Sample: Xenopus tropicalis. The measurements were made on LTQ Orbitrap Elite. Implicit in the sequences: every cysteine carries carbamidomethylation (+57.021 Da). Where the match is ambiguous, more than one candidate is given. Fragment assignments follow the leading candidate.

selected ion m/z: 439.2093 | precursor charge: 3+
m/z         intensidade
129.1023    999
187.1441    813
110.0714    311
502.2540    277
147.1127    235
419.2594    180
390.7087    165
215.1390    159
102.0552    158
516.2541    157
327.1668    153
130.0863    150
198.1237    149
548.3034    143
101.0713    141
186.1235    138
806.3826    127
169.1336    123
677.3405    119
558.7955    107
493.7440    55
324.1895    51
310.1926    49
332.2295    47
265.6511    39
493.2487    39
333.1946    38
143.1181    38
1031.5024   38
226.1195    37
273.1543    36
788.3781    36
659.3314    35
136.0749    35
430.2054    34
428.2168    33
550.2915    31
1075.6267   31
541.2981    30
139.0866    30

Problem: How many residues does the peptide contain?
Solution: Number of residues: 11.

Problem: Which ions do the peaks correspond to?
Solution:
147.11 y1 +K
332.23 y3 +GK
419.26 y4 +S
548.30 y5 +E
677.34 y6 +E
806.38 y7 +E
215.14 b2 +TL
129.10 y1-H2O
130.09 y1-NH3
265.65 y5-H2O 2+
659.33 y6-H2O
788.38 y7-H2O
502.25 y9-H3PO4 2+
558.80 y10-H3PO4 2+
541.30 b5-H3PO4
187.14 a2
186.12 internal-GK
273.15 internal-SGK
102.06 imm(E)

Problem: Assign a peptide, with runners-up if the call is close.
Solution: TLS(+79.97)KEEESGKK
Probability: 99%

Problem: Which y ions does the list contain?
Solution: y1, y3, y4, y5, y6 and y7.

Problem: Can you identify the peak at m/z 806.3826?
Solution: The annotation at m/z 806.3826 is y7, which stands for the last 7 residues (EEESGKK), charge 1+.

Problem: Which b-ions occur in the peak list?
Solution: b2.

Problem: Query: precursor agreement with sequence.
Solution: Calculation gives m/z 439.2096, hence an error of -0.6 ppm.